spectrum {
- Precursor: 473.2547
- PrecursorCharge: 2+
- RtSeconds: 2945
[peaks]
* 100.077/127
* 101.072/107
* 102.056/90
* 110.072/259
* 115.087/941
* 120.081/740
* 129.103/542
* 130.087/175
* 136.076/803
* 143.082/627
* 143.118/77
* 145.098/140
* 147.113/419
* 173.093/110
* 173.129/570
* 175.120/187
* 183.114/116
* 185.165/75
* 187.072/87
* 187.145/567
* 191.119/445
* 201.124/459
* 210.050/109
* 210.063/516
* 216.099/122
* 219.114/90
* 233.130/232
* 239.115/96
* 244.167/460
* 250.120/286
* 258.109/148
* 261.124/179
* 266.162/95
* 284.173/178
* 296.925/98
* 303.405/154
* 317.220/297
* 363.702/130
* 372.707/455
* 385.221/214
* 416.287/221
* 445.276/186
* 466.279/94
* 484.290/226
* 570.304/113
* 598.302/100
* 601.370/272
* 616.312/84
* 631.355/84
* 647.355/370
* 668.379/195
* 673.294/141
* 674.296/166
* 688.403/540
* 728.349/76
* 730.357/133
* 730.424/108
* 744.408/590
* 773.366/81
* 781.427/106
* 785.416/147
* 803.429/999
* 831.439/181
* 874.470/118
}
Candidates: {"AADSGQVGLK": "very high, 99%"}
Mods: none
Chemical formula: C39H68N12O15
Precursor mass error: +2.3 ppm
Matched intensity: 33%
Bond coverage: 7 of 9
Protein: Citrate transport protein (sea, Q7KSQ0)
Taxon: Drosophila melanogaster
Order not fixed by the main ion series: G5-Q6, G8-L9
Marked peaks:
147.113  y1
317.220  y3
416.287  y4
601.370  y6
688.403  y7
803.429  y8
874.470  y9
143.082  b2
258.109  b3
129.103  y1-H2O
130.087  y1-NH3
785.416  y8-H2O
115.087  a2
101.072  immonium Q

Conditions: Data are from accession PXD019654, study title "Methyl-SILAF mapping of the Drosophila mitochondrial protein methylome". Sample source (organism): Drosophila melanogaster. The protease here was trypsin. MS2 fragmentation method: HCD.